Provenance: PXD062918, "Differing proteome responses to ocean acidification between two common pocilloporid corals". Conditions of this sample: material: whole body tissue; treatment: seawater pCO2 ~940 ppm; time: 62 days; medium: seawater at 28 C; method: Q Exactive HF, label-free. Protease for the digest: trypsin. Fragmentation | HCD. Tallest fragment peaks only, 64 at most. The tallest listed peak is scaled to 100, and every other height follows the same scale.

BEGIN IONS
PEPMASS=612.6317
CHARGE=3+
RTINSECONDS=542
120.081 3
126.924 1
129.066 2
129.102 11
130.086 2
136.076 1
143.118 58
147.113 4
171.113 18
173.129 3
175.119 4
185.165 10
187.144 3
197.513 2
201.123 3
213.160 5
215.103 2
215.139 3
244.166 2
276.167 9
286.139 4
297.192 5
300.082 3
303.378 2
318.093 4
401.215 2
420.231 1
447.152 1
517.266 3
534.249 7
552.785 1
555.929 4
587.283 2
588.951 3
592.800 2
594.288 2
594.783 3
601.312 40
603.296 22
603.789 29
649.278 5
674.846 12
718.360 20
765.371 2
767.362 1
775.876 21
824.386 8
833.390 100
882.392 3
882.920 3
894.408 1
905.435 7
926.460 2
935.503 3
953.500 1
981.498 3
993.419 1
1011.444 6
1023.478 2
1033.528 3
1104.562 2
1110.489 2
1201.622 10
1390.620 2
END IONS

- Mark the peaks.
  y1 +R 175.119, y2 +T 276.167, y5 +EDE 649.278, y7 +QK 905.435, y8 +K 1033.528, y8++ 517.266, y9 +A 1104.562, y9++ 552.785, y10 +P 1201.622, y10++ 601.312, y11++ +F 674.846, y12++ +S 718.360, y13++ +D 775.876, y14++ +D 833.390, y14+++ 555.929, y15++ +V 882.920, y15+++ 588.951, b2 +AV 171.113, b3 +D 286.139, y10-NH3++ 592.800, y13-NH3++ 767.362, y14-H2O++ 824.386, a2 143.118, internal-VD 215.103, internal-PAK 297.192, internal-DDS-H2O 300.082, internal-DDS 318.093, Imm-F 120.081

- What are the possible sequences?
  AVDDSFPAKQKEDETR, 0.98